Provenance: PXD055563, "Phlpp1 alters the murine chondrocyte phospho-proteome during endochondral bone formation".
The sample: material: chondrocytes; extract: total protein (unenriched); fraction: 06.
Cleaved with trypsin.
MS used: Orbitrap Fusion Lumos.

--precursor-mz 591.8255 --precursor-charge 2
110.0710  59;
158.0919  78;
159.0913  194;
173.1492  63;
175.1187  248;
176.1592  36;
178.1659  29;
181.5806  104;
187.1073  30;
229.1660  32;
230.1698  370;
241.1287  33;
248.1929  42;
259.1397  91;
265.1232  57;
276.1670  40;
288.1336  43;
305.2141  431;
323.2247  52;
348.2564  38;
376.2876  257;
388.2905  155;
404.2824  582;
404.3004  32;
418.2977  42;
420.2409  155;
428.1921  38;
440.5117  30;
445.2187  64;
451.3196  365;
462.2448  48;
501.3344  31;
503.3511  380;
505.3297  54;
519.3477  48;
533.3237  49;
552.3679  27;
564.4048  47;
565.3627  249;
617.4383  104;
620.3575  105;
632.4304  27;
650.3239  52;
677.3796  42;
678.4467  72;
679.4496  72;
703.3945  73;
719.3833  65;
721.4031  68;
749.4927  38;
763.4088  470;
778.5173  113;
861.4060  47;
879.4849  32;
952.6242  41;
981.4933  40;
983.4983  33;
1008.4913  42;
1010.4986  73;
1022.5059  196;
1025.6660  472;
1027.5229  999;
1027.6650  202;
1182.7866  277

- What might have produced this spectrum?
  (+304.21)-DLSTWTR
Match probability: 0.99

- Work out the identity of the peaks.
  158.09 is y1-NH3, 159.09 is immonium W, 175.12 is y1, 259.14 is y2-NH3, 276.17 is y2, 305.21 is intact tag, 420.24 is b1, 445.22 is y3-NH3, 462.24 is y3, 505.33 is a2, 533.32 is b2, 620.36 is b3, 650.32 is y5, 703.39 is b4-H2O, 721.40 is b4, 763.41 is y6

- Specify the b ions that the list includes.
  b1, b2, b3 and b4.

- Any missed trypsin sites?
  No missed cleavages.

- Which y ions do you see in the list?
  y1, y2, y3, y5 and y6.